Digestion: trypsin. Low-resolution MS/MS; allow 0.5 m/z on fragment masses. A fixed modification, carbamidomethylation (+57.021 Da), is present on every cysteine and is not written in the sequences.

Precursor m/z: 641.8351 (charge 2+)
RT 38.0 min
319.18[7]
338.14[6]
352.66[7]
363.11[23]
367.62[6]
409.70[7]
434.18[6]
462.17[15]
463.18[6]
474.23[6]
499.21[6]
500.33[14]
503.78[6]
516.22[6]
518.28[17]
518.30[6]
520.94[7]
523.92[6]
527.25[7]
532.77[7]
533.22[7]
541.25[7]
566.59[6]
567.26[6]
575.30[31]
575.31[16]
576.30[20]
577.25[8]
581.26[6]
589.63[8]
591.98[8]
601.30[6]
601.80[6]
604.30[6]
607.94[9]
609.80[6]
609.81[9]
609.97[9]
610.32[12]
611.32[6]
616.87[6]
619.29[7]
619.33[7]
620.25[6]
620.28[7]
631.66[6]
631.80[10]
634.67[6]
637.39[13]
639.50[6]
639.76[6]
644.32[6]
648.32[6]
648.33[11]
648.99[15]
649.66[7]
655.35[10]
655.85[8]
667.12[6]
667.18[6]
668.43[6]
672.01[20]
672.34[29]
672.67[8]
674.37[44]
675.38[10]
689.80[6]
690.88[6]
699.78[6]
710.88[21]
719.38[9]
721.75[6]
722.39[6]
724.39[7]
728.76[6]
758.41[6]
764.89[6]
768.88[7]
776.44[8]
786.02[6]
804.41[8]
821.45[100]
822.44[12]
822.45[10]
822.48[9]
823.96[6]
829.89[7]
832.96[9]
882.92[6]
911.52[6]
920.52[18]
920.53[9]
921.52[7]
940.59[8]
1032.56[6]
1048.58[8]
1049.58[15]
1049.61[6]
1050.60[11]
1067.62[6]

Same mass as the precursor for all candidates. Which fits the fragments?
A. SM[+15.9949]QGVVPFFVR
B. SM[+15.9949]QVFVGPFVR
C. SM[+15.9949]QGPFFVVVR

Final answer: B, SM[+15.9949]QVFVGPFVR. Matching b and y ions: 4 for A, 10 for B and 4 for C.

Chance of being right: 99%
Assigned peaks: 518.28 (y4) | 575.30 (y5) | 674.37 (y6) | 821.45 (y7) | 920.52 (y8) | 1048.58 (y9) | 363.11 (b3) | 462.17 (b4) | 500.33 (y4-H2O) | 804.41 (y7-NH3) | 434.18 (a4) | 463.18 (b4 M+1) | 675.38 (y6 M+1) | 822.44 (y7 M+1)